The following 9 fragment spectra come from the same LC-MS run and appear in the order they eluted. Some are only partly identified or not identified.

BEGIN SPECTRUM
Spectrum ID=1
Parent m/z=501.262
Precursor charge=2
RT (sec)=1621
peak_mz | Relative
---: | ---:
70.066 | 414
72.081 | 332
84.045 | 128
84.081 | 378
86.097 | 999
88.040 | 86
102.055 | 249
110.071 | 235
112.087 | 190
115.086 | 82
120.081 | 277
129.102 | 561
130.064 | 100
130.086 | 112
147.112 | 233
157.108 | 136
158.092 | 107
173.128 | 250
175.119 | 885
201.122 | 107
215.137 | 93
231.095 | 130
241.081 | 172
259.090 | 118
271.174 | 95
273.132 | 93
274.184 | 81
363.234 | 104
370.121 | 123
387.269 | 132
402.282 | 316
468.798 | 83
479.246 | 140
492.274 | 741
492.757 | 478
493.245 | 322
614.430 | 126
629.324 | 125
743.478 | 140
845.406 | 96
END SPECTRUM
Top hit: RTTSFFSR
Probability correct: 0.90
Fragment ions: 175.119: y1, 492.757: parent-NH3^2+, 120.081: immonium F, 112.087: immonium R-NH3, 157.108: y1-H2O, 158.092: y1-NH3, 845.406: y7

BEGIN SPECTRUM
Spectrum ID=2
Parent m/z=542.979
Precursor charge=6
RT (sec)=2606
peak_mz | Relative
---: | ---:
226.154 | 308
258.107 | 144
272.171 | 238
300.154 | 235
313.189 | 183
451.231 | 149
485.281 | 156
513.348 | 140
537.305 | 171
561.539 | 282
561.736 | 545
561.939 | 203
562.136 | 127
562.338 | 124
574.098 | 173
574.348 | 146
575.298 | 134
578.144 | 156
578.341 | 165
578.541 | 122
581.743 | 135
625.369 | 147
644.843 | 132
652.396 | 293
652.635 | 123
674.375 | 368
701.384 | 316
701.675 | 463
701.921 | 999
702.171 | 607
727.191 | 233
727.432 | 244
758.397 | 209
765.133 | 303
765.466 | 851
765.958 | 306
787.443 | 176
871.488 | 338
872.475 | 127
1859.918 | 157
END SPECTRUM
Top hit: SSSSTPTSPKPLLQSPKPSLAARPVIPQKPR
Probability correct: 0.60
Fragment ions: 765.466: y14^2+, 674.375: b20^3+, 765.133: y21^3+, 272.171: y2, 300.154: int. TPT, 313.189: y5^2+, 625.369: y5

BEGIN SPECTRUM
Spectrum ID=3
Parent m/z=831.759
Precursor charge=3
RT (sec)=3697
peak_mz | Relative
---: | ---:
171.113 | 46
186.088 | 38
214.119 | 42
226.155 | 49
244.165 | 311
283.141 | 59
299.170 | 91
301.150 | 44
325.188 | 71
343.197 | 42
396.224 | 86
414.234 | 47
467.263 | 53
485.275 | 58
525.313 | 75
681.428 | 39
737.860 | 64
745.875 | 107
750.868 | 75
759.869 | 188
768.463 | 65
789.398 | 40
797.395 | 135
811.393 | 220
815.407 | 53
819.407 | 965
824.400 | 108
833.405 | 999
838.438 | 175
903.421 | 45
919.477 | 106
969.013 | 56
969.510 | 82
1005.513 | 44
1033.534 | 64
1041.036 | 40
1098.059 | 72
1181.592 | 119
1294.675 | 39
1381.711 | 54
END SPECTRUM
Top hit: LGQEEVEEERGPAMAVSPLGAVPK
Probability correct: 0.90
Fragment ions: 244.165: y2, 1181.592: y23-H2O^2+, 919.477: y18^2+, 299.170: b3, 969.510: y19^2+ iso1, 1098.059: y21^2+, 768.463: y8, 1033.534: y20^2+, 969.013: y19^2+, 226.155: y2-H2O, 171.113: b2, 681.428: y7

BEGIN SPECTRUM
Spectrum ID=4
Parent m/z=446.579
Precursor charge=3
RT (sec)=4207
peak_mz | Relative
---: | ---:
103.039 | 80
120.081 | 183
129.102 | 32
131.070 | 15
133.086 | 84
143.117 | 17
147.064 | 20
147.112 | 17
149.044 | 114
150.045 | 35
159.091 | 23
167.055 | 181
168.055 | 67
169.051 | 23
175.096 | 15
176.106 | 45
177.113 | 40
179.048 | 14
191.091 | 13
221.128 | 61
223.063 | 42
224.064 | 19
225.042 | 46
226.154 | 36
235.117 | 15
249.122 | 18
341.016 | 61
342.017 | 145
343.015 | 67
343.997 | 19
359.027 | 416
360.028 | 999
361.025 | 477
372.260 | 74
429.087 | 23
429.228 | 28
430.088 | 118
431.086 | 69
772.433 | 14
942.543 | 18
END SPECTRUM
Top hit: FTFGLDWVPKK
Probability correct: 0.90
Fragment ions: 120.081: immonium F, 372.260: y3, 221.128: a2, 129.102: y1-H2O, 159.091: immonium W, 942.543: y8, 249.122: b2, 147.112: y1, 772.433: y6

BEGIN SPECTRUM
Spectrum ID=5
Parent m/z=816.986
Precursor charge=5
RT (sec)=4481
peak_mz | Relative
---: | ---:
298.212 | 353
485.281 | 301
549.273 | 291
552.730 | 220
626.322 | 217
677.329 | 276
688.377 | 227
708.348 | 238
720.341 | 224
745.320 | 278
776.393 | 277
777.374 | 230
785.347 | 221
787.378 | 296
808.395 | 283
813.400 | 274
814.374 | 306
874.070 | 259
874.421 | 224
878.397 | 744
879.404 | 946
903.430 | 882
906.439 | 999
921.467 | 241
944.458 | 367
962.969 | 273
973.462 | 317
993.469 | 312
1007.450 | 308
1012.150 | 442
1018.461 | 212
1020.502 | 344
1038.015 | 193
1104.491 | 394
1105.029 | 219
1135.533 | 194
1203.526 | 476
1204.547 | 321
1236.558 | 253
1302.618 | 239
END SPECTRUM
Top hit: (+42.01)-MQEKDASSQGFLPHFQHFATQAIHVGQDPEQWTSR
Probability correct: 0.90
Fragment ions: 906.439: y23^3+, 903.430: y7, 1203.526: y10, 1012.150: y26^3+, 549.273: y4, 745.320: b6, 677.329: y5, 813.400: parent-H2O^5+, 874.070: y22^3+, 1302.618: y11, 777.374: b20^3+, 720.341: y12^2+, 552.730: b10^2+, 1018.461: y8, 1135.533: b30^3+

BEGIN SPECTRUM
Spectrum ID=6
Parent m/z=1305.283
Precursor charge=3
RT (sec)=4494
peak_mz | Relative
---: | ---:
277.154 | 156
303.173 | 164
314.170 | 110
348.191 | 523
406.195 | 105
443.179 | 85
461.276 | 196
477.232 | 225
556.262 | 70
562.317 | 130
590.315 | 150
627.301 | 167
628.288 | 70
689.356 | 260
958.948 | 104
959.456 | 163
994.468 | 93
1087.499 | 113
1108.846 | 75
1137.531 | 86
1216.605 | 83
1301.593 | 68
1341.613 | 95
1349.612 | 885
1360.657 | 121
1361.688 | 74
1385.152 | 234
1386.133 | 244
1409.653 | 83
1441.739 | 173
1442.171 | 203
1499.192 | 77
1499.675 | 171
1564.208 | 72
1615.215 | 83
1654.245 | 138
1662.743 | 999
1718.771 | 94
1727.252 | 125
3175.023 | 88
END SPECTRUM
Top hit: ALYLEPTEDLAPAQEVGEAPSQEDERSALDVASEQR
Probability correct: 0.90
Fragment ions: 1349.612: y25^2+, 348.191: b3, 689.356: y6, 1385.152: y26^2+, 461.276: b4, 627.301: int. PTEDLA, 303.173: y2, 959.456: y17^2+ iso1, 277.154: int. LY, 590.315: b5, 1654.245: y31-NH3^2+, 1087.499: y20^2+, 406.195: int. YLE, 958.948: y17^2+, 1718.771: y32-NH3^2+, 994.468: y18^2+, 443.179: int. PTED, 1216.605: b11, 1499.192: b28^2+, 556.262: int. PTEDL

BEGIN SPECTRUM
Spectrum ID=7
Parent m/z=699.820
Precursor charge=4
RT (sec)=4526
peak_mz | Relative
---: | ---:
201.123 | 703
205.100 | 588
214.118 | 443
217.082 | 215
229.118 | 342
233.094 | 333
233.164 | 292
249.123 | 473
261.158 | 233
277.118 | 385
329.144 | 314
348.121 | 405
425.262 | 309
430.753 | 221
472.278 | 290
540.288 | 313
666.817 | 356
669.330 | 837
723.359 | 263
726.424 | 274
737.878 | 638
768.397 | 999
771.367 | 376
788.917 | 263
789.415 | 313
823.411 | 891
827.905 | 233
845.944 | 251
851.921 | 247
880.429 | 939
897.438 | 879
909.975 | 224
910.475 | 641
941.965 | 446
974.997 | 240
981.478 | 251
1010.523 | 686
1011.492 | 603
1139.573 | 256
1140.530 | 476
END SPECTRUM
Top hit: MTDLSDNPIHESMWELEVEDLHR
Probability correct: 0.90
Fragment ions: 768.397: y6, 897.438: y7, 669.330: y5, 1010.523: y8, 205.100: a2, 348.121: b3, 233.094: b2, 540.288: y4, 425.262: y3, 1139.573: y9

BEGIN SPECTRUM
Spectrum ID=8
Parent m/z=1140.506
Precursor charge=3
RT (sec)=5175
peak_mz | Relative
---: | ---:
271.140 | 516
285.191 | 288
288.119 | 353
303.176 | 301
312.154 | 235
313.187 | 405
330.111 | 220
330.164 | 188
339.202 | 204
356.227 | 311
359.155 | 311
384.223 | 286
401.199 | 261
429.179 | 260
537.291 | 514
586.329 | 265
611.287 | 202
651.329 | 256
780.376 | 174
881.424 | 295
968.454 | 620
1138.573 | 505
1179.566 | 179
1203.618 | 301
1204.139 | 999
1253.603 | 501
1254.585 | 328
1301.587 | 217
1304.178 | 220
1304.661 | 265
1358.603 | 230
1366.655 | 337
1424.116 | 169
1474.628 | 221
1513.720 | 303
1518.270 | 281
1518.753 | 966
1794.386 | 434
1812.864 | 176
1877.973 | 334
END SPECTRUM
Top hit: LSEAACEDEDSASEGLGELFLDGLSTENPHGAR
Probability correct: 0.90
Fragment ions: 968.454: y9, 537.291: y5, 1138.573: y11, 1253.603: y12, 288.119: int. SEA, 1366.655: y13, 359.155: int. SEAA, 1513.720: y14, 303.176: y3, 881.424: y8, 401.199: b4, 651.329: y6, 312.154: b3-H2O, 1358.603: y26^2+, 1474.628: y28^2+, 330.164: b3, 1812.864: y17, 780.376: y7

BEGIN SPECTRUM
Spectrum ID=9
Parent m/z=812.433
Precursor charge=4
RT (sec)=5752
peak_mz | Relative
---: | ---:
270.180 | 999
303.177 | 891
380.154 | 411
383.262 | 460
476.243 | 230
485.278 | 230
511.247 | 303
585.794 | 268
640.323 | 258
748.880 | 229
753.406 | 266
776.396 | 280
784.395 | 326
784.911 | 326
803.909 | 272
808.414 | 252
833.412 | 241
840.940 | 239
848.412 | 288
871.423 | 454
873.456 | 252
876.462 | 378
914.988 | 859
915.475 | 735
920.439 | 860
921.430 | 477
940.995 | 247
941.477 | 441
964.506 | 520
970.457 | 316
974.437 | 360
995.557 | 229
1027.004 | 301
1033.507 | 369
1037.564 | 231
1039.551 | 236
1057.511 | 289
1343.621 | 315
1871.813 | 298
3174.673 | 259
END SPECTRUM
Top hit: (-17.03)-QSAEKLIEEKGAVEALAAALAHISGATSVDQR
Probability correct: 0.90
Fragment ions: 303.177: y2, 920.439: y9, 876.462: y18^2+, 1033.507: y10, 784.395: y16^2+, 776.396: y7, 585.794: y11^2+, 753.406: b7, 640.323: b6, 940.995: y19^2+, 833.412: y8, 840.940: y17^2+, 748.880: y15^2+

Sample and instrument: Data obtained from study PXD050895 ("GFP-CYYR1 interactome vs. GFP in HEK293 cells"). Species sampled: Homo sapiens. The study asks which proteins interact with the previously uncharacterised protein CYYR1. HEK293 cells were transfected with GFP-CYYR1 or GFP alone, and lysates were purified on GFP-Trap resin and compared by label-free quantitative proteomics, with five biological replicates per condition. The sample: strain: HEK293; material: cell lysate; extract: GFP-Trap affinity pull-down. Proteins were subjected to digestion with trypsin. Mass spectrometer: Q Exactive HF-X. Fragmentation method: HCD.